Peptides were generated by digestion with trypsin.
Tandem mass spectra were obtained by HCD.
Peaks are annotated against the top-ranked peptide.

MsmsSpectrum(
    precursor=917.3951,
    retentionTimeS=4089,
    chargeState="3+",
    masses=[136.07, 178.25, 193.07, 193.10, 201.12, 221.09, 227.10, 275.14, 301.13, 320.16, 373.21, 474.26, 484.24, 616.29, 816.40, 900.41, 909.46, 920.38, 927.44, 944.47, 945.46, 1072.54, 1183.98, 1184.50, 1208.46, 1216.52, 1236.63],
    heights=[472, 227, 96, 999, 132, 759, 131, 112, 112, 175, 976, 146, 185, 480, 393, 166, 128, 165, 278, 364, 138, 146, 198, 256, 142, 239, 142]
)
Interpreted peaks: y3 +PEK = 373.21, y5 +NE = 616.29, y7 +SI = 816.40, y8 +Q = 944.47, y9 +Q = 1072.54, b2 +GY = 221.09, b3 +V = 320.16, y4-H2O = 484.24, y8-NH3 = 927.44, a2 = 193.10, internal-VT = 201.12, internal-EP = 227.10, internal-HY = 301.13, immonium Y = 136.07
Putative peptide: GYVTDM(ox)QHYQEM(ox)YQQSINEPEK
P(correct): 90%
Alternatives: nothing close
Mods: oxidation on M6 and oxidation on M12
Chemical formula: C117H172N30O43S2
Calculated monoisotopic mass: 2749.1636 Da
Precursor mass error: -0.0 ppm
Matched intensity: 72%
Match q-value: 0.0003
Order taken from the database: G1-Y2, T4-Y13, S16-I17, N18-E19, P20-K22